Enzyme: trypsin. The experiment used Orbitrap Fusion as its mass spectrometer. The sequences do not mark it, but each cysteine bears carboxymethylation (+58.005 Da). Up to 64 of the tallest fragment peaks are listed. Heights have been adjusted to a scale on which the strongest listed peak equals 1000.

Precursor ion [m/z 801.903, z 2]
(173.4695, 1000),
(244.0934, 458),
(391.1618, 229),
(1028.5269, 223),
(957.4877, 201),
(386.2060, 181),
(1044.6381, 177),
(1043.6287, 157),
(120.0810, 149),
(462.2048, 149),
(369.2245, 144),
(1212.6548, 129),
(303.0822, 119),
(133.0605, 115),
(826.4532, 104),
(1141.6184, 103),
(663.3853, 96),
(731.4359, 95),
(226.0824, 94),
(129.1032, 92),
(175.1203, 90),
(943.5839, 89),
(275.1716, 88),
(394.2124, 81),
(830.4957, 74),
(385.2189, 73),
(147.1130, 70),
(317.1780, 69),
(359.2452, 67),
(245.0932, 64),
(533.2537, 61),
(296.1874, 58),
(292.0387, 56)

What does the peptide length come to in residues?
It has 13 residues.

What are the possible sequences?
DQFALAMYFIQQK
Estimated probability: 99%
Not ruled out: none in contention

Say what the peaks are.
y1 (147.1130); y2 (275.1716); y5 (663.3853); y6 (826.4532); y7 (957.4877); y8 (1028.5269); y9 (1141.6184); y10 (1212.6548); b2 (244.0934); b3 (391.1618); b4 (462.2048); y1-18 (129.1032); y3-18 (385.2189); y3-17 (386.2060); b2-18 (226.0824); immonium F (120.0810)